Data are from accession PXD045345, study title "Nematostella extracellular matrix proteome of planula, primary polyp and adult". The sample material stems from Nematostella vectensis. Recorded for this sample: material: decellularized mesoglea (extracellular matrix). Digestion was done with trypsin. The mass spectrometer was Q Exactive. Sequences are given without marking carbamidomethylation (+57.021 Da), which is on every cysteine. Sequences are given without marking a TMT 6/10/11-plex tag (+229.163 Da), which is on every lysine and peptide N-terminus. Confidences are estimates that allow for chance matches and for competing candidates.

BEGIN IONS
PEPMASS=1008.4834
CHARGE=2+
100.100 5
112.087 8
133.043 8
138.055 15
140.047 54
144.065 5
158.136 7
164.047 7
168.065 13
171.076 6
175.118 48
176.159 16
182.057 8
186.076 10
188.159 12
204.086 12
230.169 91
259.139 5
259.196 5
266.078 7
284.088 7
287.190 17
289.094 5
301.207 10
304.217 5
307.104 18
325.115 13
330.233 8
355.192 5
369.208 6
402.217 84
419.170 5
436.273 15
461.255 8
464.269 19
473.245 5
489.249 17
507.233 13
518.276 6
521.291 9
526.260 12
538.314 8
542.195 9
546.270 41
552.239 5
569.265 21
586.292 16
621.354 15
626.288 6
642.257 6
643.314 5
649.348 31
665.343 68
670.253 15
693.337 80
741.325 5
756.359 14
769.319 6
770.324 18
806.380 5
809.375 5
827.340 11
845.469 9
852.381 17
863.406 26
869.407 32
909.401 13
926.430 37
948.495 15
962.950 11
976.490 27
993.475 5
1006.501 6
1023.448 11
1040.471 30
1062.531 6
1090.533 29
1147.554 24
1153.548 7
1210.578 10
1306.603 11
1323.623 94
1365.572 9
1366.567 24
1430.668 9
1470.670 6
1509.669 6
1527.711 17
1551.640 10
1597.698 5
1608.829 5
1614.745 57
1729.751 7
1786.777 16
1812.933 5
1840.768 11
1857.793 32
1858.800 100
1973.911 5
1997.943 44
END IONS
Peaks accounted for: 175.118 y1+ +R; 473.245 y4+ +P(ox)GQ; 586.292 y5+ +P(ox); 643.314 y6+ +G; 756.359 y7+ +P(ox); 869.407 y8+ +P(ox); 926.430 y9+ +G; 1040.471 y10+ +N; 1153.548 y11+ +I; 1210.578 y12+ +G; 1323.623 y13+ +P(ox); 1527.711 y15+ +GF; 1614.745 y16+ +S; 287.190 b1+ +G; 402.217 b2+ +D; 489.249 b3+ +S; 546.270 b4+ +G; 693.337 b5+ +F; 806.380 b6+ +P(ox); 863.406 b7+ +G; 976.490 b8+ +I; 1090.533 b9+ +N; 1147.554 b10+ +G; 1430.668 b13+ +P(ox)P(ox)G; 569.265 y5-NH3+; 626.288 y6-NH3+; 852.381 y8-NH3+; 909.401 y9-NH3+; 1023.448 y10-NH3+; 1306.603 y13-NH3+; 259.196 a1+; 461.255 a3+; 518.276 a4+; 665.343 a5+; 948.495 a8+; 1062.531 a9+; 171.076 P(ox)G internal; 112.087 imm R-NH3; 230.169 cleaved tag
Call: GDSGFP(ox)GINGP(ox)P(ox)GP(ox)P(ox)GQR (favoured)